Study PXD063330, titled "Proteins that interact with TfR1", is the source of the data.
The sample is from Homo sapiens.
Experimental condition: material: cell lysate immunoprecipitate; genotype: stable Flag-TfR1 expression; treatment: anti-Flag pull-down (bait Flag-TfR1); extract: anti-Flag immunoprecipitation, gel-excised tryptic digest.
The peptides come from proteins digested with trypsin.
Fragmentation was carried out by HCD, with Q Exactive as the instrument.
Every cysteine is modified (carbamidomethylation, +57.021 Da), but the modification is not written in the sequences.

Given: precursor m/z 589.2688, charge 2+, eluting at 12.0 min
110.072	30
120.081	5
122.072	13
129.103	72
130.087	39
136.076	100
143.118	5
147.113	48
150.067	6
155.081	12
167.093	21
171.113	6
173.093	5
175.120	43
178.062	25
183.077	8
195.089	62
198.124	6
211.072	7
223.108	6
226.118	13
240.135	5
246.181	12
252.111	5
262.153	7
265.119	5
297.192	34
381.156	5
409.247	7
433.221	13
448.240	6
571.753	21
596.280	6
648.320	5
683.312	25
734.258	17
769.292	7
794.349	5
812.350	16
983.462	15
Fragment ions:
y1 +K 147.11
y2 +V 246.18
y3 +Y 409.25
y8 983.46
b2 +GH 195.09
b3 +G 252.11
b4 +E 381.16
b7 +CVE 769.29
y1-H2O 129.10
y1-NH3 130.09
a2 167.09
imm. H 110.07
imm. Y 136.08
Best hit: GHGECVEYVK - 0.99
Modifications: only the fixed ones; Molecular formula: C50H76N14O17S; Theoretical neutral mass: 1176.5234 Da; Error: -0.3 ppm; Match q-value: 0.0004; Taxon: Homo sapiens; Stretches of unproven order: G1-H2, C5-E7